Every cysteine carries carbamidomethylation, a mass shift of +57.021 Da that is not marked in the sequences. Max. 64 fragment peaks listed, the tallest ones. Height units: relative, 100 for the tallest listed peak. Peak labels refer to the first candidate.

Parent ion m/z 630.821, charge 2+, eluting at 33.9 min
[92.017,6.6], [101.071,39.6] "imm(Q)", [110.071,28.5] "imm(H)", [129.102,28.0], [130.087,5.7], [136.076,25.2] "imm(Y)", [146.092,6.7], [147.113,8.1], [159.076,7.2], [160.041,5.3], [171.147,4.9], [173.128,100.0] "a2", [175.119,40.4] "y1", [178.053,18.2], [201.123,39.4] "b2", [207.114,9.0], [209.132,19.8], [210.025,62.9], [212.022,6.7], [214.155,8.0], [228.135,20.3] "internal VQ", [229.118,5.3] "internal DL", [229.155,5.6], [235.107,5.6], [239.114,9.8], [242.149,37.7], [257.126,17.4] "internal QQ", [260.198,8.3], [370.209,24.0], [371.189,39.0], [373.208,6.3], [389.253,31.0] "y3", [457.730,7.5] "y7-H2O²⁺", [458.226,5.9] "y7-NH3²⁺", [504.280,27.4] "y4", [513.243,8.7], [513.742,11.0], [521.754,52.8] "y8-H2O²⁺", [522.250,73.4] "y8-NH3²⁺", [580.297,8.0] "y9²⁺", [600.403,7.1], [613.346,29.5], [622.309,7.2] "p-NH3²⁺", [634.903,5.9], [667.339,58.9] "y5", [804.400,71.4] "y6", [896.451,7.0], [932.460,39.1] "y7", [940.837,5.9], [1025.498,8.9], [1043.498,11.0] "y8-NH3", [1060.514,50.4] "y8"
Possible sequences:
1. TVQQHYDLTR | 99%
PTMs: none | Chemical formula: C54H85N17O18 | Theoretical neutral mass: 1259.6258 Da | Matched intensity: 65% | Bond coverage: 8 of 9 | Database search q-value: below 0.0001 | Protein match: Glutamate synthase (NADPH/NADH) large chain (RAM_11740, A0A9R0NUF9) | Position in protein: 1455-1464 | Neutral mass: 1259.627 Da | Order not fixed by the main ion series: L8-T9

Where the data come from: Sample species: Amycolatopsis mediterranei S699. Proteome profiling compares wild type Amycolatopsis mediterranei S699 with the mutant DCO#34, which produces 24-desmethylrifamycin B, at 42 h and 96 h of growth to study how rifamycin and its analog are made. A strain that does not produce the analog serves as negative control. Recorded for this sample: material: cells. Protein digestion was performed with trypsin. Run on Q Exactive.